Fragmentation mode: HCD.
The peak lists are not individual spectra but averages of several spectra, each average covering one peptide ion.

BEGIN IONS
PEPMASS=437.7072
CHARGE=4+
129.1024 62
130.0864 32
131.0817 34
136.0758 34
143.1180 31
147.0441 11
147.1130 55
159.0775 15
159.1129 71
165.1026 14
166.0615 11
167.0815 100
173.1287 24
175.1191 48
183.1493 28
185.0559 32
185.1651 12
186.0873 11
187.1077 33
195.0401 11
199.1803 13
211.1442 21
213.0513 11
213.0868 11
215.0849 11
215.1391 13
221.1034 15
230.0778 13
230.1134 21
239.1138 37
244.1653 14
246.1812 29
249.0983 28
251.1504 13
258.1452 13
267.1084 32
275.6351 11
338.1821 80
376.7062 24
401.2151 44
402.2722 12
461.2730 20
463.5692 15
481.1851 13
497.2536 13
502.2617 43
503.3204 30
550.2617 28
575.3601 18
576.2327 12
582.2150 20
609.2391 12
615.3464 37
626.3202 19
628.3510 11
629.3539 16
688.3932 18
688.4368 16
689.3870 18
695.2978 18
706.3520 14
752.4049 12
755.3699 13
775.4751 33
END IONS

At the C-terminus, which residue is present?
The residue is arginine (R).

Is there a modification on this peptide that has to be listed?
Yes: cyclisation to pyroglutamate on E1 and oxidation on M2.

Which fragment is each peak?
175.12 → y1 +R
401.22 → y3 +PE
502.26 → y4 +T
615.35 → y5 +L
752.40 → y6 +H
376.71 → y6(2+)
626.32 → y11(2+)
463.57 → y12(3+) +H
497.25 → y13(3+) +T

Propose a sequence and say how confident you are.
E[Glu->pyro-Glu]M[Oxidation]THAGELEHLTPER
Confidence: 99%

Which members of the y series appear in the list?
y1, y3, y4, y5, y6, y11, y12 and y13.

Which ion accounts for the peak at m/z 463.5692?
For m/z 463.5692, the assignment is y12(3+): the last 12 residues (HAGELEHLTPER), charge 3+.